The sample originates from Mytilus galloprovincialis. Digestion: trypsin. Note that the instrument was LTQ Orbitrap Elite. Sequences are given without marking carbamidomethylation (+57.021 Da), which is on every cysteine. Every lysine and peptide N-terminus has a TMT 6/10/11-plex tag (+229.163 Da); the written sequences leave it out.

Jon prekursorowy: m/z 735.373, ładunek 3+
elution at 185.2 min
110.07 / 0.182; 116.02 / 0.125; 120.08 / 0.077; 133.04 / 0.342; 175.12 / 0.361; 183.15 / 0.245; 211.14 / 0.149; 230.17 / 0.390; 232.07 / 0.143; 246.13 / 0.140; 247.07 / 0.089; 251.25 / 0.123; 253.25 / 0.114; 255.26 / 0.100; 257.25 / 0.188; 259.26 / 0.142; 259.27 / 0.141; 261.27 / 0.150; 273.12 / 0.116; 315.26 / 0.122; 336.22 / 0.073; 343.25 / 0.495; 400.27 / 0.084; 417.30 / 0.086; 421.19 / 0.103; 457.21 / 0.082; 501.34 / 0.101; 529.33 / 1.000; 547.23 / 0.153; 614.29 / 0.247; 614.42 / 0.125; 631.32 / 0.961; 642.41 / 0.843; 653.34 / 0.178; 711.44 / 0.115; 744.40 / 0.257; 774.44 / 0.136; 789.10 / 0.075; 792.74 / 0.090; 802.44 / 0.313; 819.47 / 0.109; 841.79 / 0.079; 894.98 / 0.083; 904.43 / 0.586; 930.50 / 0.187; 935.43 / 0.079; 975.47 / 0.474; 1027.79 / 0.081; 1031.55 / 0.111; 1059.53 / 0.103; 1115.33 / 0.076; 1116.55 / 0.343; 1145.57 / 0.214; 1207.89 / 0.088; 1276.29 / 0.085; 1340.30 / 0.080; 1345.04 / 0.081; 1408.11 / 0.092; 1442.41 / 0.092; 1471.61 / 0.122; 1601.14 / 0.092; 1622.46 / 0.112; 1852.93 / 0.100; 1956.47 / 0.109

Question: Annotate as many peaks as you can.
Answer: y_1 +R at 175.12, y_3 +MD at 421.19, y_5 +PL at 631.32, y_6 +L at 744.40, y_7 +C at 904.43, y_8 +A at 975.47, y_10 +GL at 1145.57, b_1 +L at 343.25, b_2 +W at 529.33, b_3 +L at 642.41, b_4 +C at 802.44, b_5 +Q at 930.50, b_6 +E at 1059.53, b_7 +G at 1116.55, y_2-17 at 273.12, y_5-17 at 614.29, a_1 at 315.26, a_2 at 501.34, a_3 at 614.42, a_4 at 774.44, a_6 at 1031.55, int. LP-28 at 183.15, int. LP at 211.14, int. AC at 232.07, int. MD at 247.07, int. PLMD at 457.21, imm C(cam) at 133.04, tag ion at 230.17

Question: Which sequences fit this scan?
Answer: LWLCQEGLACLPLMDR
Match confidence: 0.99
Close rivals: nothing close

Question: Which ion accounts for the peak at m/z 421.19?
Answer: mz=421.19; ion=y_3; description=the last 3 residues (MDR), charge 1+

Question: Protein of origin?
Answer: Lysosomal-associated transmembrane protein (MGAL_10B015531, A0A8B6EY18), residues 161 to 176.